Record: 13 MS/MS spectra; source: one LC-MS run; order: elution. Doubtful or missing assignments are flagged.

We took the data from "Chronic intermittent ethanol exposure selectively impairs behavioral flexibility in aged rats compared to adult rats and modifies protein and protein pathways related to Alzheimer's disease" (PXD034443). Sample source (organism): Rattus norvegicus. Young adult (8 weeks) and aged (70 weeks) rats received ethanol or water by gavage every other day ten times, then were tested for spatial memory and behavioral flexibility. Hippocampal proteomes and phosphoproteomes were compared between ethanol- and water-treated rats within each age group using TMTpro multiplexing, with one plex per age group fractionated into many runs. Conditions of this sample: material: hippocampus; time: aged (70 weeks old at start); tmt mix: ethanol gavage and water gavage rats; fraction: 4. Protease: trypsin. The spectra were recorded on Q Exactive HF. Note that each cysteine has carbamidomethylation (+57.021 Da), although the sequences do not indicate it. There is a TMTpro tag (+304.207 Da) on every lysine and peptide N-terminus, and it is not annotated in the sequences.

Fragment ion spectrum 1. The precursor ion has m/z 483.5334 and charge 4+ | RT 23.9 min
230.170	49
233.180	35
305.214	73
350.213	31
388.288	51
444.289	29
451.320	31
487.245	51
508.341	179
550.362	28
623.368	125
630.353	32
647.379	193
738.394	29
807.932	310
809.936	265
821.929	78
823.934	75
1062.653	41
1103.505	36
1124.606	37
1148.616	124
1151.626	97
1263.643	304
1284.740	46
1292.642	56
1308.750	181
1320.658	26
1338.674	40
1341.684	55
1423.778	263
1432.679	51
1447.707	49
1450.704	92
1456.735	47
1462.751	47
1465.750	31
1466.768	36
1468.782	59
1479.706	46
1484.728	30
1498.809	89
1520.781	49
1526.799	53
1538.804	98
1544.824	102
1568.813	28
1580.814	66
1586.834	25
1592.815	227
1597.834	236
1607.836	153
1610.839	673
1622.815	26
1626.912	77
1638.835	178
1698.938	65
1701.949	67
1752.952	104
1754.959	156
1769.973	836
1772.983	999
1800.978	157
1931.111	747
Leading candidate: RADKNDDGK (90%)
Modified residues: only the fixed ones
Backbone bonds with an ion: 5 of 8
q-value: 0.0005
Neutral mass: 1930.104 Da
Peak labels:
mz,ion
451.320,y1
508.341,y2
623.368,y3
738.394,y4
1284.740,y6
647.379,b3
1308.750,b6
1423.778,b7
630.353,b3-NH3
1062.653,b4-NH3
1931.111,precursor
305.214,intact tag

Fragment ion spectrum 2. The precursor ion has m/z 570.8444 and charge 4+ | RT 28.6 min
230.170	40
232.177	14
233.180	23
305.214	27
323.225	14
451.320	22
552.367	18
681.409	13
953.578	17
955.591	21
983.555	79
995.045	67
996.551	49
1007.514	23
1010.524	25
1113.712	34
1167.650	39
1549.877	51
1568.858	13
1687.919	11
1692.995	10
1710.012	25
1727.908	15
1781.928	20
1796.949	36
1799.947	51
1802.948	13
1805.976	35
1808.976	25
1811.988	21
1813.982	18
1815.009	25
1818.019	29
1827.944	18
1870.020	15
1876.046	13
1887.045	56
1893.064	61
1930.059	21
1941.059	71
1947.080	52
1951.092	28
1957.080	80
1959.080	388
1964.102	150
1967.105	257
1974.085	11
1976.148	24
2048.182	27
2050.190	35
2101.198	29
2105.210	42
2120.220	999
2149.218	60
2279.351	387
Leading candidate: GEEKDKETK (90%)
Modified residues: only the fixed ones
Backbone bonds with an ion: 4 of 8
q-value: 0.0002
Neutral mass: 2279.348 Da
Peak labels:
mz,ion
451.320,y1
552.367,y2
681.409,y3
1113.712,y4
1167.650,b5
305.214,intact tag

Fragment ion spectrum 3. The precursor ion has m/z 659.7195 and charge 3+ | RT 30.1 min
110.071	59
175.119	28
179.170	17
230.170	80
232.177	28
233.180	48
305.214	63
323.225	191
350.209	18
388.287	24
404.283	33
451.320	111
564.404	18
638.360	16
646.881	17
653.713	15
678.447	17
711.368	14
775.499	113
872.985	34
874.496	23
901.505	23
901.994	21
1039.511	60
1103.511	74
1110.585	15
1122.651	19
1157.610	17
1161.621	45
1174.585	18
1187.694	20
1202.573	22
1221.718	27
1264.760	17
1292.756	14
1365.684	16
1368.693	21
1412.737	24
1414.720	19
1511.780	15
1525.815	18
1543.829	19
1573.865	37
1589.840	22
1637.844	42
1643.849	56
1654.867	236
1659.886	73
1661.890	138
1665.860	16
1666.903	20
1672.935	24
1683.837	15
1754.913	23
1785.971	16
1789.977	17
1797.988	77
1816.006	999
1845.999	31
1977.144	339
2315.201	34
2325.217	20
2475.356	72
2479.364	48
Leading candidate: VGSNSSEEKK (60%)
Neutral mass: 1976.137 Da
Peak labels:
mz,ion
451.320,y1
1573.865,y9
404.283,b1
653.713,precursor-H2O+++
1977.144,precursor
305.214,intact tag

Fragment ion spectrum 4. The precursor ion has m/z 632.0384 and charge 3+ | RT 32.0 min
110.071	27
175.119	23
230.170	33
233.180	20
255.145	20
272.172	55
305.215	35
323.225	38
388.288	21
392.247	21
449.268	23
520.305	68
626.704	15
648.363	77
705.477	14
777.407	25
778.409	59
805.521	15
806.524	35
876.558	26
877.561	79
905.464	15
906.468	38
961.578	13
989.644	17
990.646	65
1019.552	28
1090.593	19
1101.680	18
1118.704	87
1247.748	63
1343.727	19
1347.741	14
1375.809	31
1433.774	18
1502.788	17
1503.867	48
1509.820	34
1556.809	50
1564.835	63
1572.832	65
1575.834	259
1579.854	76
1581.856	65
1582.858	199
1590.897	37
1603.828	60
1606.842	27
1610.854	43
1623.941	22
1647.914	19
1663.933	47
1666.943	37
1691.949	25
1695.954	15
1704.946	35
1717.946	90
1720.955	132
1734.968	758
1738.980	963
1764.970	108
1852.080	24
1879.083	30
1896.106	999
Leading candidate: SGAQEQLATKPR (90%)
Modified residues: only the fixed ones
Backbone bonds with an ion: 10 of 11
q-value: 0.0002
Neutral mass: 1893.093 Da
Peak labels:
mz,ion
175.119,y1
272.172,y2
805.521,y4
876.558,y5
989.644,y6
392.247,b1
449.268,b2
520.305,b3
648.363,b4
777.407,b5
905.464,b6
255.145,y2-NH3
305.215,intact tag

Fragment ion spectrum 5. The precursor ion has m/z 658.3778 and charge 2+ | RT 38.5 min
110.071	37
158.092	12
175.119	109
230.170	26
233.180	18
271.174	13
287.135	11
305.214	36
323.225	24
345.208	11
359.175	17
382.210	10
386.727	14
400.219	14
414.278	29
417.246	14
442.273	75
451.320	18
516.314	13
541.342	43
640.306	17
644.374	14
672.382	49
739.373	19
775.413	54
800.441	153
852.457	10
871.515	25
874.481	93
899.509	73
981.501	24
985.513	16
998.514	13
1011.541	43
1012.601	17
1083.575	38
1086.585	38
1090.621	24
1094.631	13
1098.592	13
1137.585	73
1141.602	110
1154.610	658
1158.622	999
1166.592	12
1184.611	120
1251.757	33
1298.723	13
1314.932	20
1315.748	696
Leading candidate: HVMQVLER (99%)
Modified residues: only the fixed ones
Backbone bonds with an ion: 7 of 7
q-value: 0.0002
Neutral mass: 1314.741 Da
Peak labels:
mz,ion
175.119,y1
417.246,y3
516.314,y4
644.374,y5
775.413,y6
874.481,y7
442.273,b1
541.342,b2
672.382,b3
800.441,b4
899.509,b5
1012.601,b6
158.092,y1-NH3
287.135,y2-NH3
400.219,y3-NH3
414.278,a1
871.515,a5
1315.748,precursor
359.175,internal-VMQ
110.071,imm(H)
305.214,intact tag

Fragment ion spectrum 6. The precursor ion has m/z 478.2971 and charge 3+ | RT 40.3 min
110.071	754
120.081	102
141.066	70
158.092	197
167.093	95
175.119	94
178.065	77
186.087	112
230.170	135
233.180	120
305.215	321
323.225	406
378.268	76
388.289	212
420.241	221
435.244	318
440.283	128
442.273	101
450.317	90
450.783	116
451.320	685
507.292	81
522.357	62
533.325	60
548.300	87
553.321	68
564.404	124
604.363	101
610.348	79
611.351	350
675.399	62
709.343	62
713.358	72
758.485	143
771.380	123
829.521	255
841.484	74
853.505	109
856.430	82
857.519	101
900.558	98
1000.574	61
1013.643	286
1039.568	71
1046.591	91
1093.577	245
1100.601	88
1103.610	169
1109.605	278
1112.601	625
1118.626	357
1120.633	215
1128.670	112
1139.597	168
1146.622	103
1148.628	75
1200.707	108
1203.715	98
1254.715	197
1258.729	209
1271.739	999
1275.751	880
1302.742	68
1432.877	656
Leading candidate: HQVEALK (80%)
Neutral mass: 1431.869 Da
Peak labels:
mz,ion
451.320,y1
564.404,y2
442.273,b1
435.244,b5++
1432.877,precursor
110.071,imm(H)
305.215,intact tag

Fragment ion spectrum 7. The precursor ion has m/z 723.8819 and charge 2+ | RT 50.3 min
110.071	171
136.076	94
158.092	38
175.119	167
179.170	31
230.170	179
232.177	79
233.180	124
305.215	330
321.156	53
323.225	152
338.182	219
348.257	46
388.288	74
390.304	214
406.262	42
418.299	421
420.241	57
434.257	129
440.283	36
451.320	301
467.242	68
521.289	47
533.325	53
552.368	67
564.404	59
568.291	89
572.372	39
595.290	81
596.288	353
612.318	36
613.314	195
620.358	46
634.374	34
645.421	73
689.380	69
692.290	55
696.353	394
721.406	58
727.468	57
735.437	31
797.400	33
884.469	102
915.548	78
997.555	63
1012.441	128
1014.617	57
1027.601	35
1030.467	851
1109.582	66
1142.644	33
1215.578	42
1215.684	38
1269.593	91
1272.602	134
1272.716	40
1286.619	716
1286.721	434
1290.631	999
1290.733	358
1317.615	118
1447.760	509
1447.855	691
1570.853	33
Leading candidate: LPGYSSAEYR (90%)
Modified residues: only the fixed ones
Backbone bonds with an ion: 5 of 9
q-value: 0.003
Neutral mass: 1445.749 Da
Peak labels:
mz,ion
175.119,y1
338.182,y2
418.299,b1
572.372,b3
735.437,b4
1109.582,b8
158.092,y1-NH3
321.156,y2-NH3
1012.441,y9-NH3
390.304,a1
136.076,imm(Y)
305.215,intact tag

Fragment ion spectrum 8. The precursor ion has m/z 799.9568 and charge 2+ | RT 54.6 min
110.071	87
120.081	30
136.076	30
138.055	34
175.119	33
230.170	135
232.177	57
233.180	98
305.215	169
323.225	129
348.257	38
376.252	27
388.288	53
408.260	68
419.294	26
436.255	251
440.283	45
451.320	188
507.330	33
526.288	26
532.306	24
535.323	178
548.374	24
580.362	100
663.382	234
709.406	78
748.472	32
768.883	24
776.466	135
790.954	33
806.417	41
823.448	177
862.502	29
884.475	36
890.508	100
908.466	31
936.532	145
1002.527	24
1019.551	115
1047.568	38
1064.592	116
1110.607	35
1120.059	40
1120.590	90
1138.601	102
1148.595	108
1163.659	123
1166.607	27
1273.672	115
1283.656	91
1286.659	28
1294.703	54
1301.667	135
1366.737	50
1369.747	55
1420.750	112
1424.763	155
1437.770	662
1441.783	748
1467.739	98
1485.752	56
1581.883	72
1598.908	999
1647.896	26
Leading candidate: MVQLNEEK (99%)
Modified residues: only the fixed ones
Backbone bonds with an ion: 7 of 7
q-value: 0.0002
Neutral mass: 1597.899 Da
Peak labels:
mz,ion
451.320,y1
580.362,y2
709.406,y3
823.448,y4
936.532,y5
1064.592,y6
1163.659,y7
436.255,b1
535.323,b2
663.382,b3
776.466,b4
890.508,b5
1019.551,b6
1148.595,b7
806.417,y4-NH3
1047.568,y6-NH3
1002.527,b6-NH3
408.260,a1
507.330,a2
748.472,a4
790.954,precursor-H2O++
1598.908,precursor
305.215,intact tag

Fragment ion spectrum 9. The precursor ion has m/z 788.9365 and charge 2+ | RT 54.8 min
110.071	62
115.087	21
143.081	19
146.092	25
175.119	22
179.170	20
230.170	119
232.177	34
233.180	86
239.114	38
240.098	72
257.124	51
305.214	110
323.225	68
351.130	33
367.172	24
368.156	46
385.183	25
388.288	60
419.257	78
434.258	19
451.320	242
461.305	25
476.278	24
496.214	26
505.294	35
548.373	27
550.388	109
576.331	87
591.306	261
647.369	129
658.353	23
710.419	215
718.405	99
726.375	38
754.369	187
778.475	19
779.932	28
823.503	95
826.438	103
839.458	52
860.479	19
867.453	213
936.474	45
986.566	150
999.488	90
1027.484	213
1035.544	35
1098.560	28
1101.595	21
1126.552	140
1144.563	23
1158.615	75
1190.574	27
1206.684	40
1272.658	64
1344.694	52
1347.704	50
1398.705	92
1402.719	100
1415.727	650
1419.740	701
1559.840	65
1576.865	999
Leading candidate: NGDYLCVK (99%)
Modified residues: only the fixed ones
Backbone bonds with an ion: 7 of 7
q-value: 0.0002
Neutral mass: 1575.858 Da
Peak labels:
mz,ion
451.320,y1
550.388,y2
710.419,y3
823.503,y4
986.566,y5
1101.595,y6
1158.615,y7
419.257,b1
476.278,b2
591.306,b3
754.369,b4
867.453,b5
1027.484,b6
1126.552,b7
726.375,a4
839.458,a5
999.488,a6
1098.560,a7
779.932,precursor-H2O++
1576.865,precursor
305.214,intact tag

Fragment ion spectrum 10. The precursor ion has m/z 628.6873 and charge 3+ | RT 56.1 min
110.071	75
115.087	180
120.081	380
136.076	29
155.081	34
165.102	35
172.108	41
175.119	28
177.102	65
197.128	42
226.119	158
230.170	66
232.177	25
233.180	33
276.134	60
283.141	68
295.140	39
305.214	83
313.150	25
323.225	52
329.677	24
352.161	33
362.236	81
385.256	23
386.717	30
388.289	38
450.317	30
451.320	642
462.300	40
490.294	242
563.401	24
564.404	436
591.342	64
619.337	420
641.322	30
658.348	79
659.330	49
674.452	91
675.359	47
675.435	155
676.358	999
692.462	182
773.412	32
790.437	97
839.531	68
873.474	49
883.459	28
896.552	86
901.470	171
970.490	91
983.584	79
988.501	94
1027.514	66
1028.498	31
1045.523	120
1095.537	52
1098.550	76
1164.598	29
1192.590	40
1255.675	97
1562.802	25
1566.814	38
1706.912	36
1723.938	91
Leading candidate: GQEGPQSGFQLK (99%)
Modified residues: only the fixed ones
Backbone bonds with an ion: 11 of 11
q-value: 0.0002
Neutral mass: 1883.040 Da
Peak labels:
mz,ion
451.320,y1
564.404,y2
692.462,y3
839.531,y4
896.552,y5
983.584,y6
362.236,b1
490.294,b2
619.337,b3
676.358,b4
773.412,b5
901.470,b6
988.501,b7
1045.523,b8
1192.590,b9
674.452,y3-H2O
675.435,y3-NH3
658.348,b4-H2O
659.330,b4-NH3
883.459,b6-H2O
970.490,b7-H2O
1027.514,b8-H2O
1028.498,b8-NH3
462.300,a2
591.342,a3
873.474,a6
1164.598,a9
155.081,internal-GP
226.119,internal-PQ
276.134,internal-FQ
283.141,internal-GPQ
295.140,internal-PQS-H2O
313.150,internal-PQS
120.081,imm(F)
305.214,intact tag

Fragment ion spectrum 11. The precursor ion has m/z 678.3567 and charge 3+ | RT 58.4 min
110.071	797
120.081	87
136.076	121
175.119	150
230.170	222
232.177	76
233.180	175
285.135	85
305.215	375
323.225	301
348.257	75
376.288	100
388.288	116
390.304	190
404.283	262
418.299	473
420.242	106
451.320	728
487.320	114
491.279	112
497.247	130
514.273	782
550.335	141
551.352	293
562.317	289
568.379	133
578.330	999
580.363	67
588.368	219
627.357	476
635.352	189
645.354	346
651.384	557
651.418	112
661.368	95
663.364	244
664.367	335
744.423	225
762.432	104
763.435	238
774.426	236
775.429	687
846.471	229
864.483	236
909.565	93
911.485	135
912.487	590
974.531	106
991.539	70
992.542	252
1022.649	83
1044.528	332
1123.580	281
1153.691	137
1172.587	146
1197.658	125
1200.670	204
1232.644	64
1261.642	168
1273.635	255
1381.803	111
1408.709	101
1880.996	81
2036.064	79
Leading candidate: DAATVTQMHFLPGQGR (99%)
Modified residues: only the fixed ones
Backbone bonds with an ion: 11 of 15
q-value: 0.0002
Neutral mass: 2032.048 Da
Peak labels:
mz,ion
175.119,y1
514.273,y5
627.357,y6
774.426,y7
911.485,y8
420.242,b1
491.279,b2
562.317,b3
663.364,b4
762.432,b5
991.539,b7
497.247,y5-NH3
645.354,b4-H2O
744.423,b5-H2O
110.071,imm(H)
120.081,imm(F)
305.215,intact tag

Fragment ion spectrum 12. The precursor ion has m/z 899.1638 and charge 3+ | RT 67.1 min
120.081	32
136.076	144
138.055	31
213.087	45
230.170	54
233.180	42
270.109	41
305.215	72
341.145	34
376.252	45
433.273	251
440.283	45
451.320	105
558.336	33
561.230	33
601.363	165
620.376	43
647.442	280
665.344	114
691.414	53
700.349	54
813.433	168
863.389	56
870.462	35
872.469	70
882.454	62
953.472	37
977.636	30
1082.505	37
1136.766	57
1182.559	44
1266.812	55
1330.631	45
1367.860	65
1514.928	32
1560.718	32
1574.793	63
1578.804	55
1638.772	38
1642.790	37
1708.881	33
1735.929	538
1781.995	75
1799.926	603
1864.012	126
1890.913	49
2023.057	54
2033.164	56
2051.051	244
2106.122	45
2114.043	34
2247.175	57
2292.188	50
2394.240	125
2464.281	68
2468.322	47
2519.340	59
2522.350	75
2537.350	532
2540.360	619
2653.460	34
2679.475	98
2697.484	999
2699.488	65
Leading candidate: STGDWTETFTEGKPVK (90%)
Modified residues: only the fixed ones
Backbone bonds with an ion: 5 of 15
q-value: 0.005
Neutral mass: 2694.470 Da
Peak labels:
mz,ion
451.320,y1
647.442,y3
1136.766,y5
665.344,b4
1182.559,b8
120.081,imm(F)
305.215,intact tag

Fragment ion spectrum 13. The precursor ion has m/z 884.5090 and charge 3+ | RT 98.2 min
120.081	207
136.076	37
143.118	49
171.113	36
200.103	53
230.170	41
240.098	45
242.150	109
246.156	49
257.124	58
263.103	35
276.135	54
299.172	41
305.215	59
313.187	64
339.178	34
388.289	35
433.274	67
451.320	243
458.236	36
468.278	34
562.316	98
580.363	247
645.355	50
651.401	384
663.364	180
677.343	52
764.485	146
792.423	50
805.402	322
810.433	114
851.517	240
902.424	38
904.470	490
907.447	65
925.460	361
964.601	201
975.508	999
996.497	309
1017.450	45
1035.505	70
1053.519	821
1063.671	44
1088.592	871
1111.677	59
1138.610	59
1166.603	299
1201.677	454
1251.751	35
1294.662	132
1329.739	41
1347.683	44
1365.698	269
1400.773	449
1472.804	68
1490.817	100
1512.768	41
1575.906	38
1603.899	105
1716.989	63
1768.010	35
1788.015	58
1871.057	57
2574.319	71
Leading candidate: NEEQVAIIQASTVLSLAEK (99%)
Modified residues: only the fixed ones
Backbone bonds with an ion: 15 of 18
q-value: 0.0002
Neutral mass: 2650.505 Da
Peak labels:
mz,ion
451.320,y1
580.363,y2
651.401,y3
764.485,y4
851.517,y5
964.601,y6
1063.671,y7
1251.751,y9
677.343,b3
805.402,b4
904.470,b5
975.508,b6
1088.592,b7
1201.677,b8
1329.739,b9
1400.773,b10
143.118,internal-VA-CO
171.113,internal-VA
200.103,internal-QA
242.150,internal-IQ
299.172,internal-QVA
313.187,internal-IQA
305.215,intact tag
Likely interfering peptide: YPNKYESIIATLCENLDSLDEPDAR, 4+, precursor 884.45. Ions: y2 246.156, y4 458.236, y8 902.424, y9 1017.450, b4 1111.677, b7 1490.817, b8 1603.899, b9 1716.989, b10 1788.015